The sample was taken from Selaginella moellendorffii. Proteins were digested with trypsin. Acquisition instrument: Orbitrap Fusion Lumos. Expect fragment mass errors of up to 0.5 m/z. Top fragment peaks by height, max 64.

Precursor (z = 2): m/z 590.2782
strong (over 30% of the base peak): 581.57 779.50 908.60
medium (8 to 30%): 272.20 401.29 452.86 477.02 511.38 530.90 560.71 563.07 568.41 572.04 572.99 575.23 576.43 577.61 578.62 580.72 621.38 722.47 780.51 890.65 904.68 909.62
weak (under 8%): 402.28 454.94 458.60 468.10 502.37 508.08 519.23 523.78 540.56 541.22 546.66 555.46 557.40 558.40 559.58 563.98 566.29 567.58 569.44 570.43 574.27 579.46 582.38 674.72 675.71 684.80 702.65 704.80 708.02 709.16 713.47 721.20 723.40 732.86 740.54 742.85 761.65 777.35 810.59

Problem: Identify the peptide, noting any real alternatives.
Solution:
#1 TGIEGTDETTR | very high

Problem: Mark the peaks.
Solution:
m/z 621.38: y(5)
m/z 722.47: y(6)
m/z 779.50: y(7)
m/z 908.60: y(8)
m/z 511.38: y(9)(2+)
m/z 272.20: b(3)
m/z 401.29: b(4)
m/z 530.90: y(10)-18(2+)
m/z 581.57: parent-18(2+)
m/z 723.40: y(6)+i
m/z 780.51: y(7)+i
m/z 909.62: y(8)+i

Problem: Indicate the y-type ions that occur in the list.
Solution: y5, y6, y7, y8 and y9.

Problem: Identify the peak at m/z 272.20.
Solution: That's b(3) at m/z 272.20, in other words the first 3 residues (TGI), charge 1+.

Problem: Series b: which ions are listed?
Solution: b3 and b4.